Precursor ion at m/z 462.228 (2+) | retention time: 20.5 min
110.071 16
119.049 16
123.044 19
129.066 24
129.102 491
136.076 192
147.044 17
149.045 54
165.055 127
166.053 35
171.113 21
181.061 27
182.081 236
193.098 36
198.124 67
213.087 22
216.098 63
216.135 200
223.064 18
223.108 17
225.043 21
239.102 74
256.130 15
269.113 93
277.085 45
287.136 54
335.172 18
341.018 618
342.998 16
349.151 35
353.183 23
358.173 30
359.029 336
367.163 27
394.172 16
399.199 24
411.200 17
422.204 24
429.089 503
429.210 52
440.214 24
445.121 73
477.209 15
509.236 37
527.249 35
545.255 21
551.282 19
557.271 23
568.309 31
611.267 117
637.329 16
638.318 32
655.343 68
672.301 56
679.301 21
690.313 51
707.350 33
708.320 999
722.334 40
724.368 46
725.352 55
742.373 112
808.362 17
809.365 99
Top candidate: SKPPGTSSY (confidence 0.99)
Modified residues: none
Calculated monoisotopic mass: 922.4396 Da
Matched intensity: 42%
Bond coverage: 5 of 8
Protein: SLAM family member 5 (CD84, Q9UIB8)
Protein positions: 333-341
Measured neutral mass: 922.441 Da
Order not shown by the fragments: S1-K2, P4-T6
Fragment annotation: {"136.076": "Imm-Y", "182.081": "y1", "198.124": "b2-H2O", "216.135": "b2", "256.130": "int. PGT", "269.113": "y2", "353.183": "int. PPGT", "440.214": "int. PPGTS", "527.249": "int. PPGTSS", "551.282": "b6-NH3", "568.309": "b6", "611.267": "y6", "637.329": "b7-H2O", "638.318": "b7-NH3", "655.343": "b7", "690.313": "y7-H2O", "708.320": "y7", "724.368": "b8-H2O", "725.352": "b8-NH3", "742.373": "b8"}
Likely also present: SQAAAQQGY, charge 2, m/z 462.22; its peaks: b2 216.098, y2 239.102, b3 287.136, b4 358.173, y3 367.163, b5 429.210, b6 557.271

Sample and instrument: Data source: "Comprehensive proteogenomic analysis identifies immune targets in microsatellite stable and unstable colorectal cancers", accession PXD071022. Material from Homo sapiens was analysed. Sample conditions: material: primary tumor tissue (colon); clinical group: colorectal adenocarcinoma; extract: HLA class I peptides (W6/32 immunoprecipitation). Digestion protocol: none (no protease). Data acquired on Orbitrap Ascend.